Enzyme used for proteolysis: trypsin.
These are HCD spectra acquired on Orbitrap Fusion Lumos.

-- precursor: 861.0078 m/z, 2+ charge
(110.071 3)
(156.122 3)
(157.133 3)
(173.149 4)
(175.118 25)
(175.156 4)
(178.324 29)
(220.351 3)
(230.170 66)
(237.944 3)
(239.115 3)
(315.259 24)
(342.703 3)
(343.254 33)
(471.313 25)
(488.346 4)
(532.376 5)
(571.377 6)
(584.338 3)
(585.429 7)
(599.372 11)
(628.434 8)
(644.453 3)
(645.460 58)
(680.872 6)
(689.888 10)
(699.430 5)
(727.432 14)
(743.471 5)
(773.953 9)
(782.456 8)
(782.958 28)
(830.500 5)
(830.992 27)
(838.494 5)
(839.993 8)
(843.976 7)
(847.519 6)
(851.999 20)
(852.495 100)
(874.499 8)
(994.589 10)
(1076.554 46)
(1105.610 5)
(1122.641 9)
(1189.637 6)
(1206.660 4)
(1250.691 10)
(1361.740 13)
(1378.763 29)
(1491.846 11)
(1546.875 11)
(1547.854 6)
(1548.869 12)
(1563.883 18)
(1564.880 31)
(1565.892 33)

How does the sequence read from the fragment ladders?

Since the precursor at m/z 861.0078 has charge 2+, its neutral mass is 1720.001 Da.

Stepping through the y ions from the C-terminus, beginning from water plus a proton (19.018):
y1 175.118: +156.100 = R
y2 532.376: +357.258 = K(+229.16)
y3 645.460: +113.084 = L/I
y5 847.519: +202.059 = a gap that fits A + M, or D + S (order open)
y6 994.589: +147.070 = F
y7 1122.641: +128.052 = Q
y8 1250.691: +128.050 = Q
y9 1378.763: +128.072 = Q
Subtract the last y ion from the whole peptide (MH+): 342.25 = L/I with the terminal +229.16

b fragments, read from the N-terminus, starting with one proton (1.007):
b1 343.254: +342.247 = L/I with the terminal +229.16
b2 471.313: +128.059 = Q
b3 599.372: +128.059 = Q
b4 727.432: +128.060 = Q
b5 874.499: +147.067 = F
b7 1076.554: +202.055 = a gap that fits D + S (order open)
b8 1189.637: +113.083 = L/I
Final b -> MH+ less water: 513.36 = a gap that fits K(+229.16) + R (order open)

Together the steps give [TMT6plex]-LQQQF[202.055]LK[TMT6plex]R, with each open stretch written as its mass. L = Leu or Ile.

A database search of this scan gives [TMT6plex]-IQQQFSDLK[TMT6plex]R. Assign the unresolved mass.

SD accounts for the 202.055 gap (calc. 202.059).
Peptide mass: 1720.004 Da (calculated).

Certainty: 0.99
Interpreted peaks:
| m/z | ion |
|---|---|
| 175.118 | y1 |
| 230.170 | cleaved tag |
| 315.259 | a1 |
| 343.254 | b1 |
| 471.313 | b2 |
| 532.376 | y2 |
| 571.377 | a3 |
| 599.372 | b3 |
| 628.434 | y3-NH3 |
| 645.460 | y3 |
| 680.872 | y9-H2O 2+ |
| 689.888 | y9 2+ |
| 699.430 | a4 |
| 727.432 | b4 |
| 743.471 | y4-NH3 |
| 773.953 | b9 2+ |
| 830.500 | y5-NH3 |
| 847.519 | y5 |
| 851.999 | prec-H2O 2+ |
| 852.495 | prec-NH3 2+ |
| 874.499 | b5 |
| 994.589 | y6 |
| 1076.554 | b7 |
| 1105.610 | y7-NH3 |
| 1122.641 | y7 |
| 1189.637 | b8 |
| 1250.691 | y8 |
| 1361.740 | y9-NH3 |
| 1378.763 | y9 |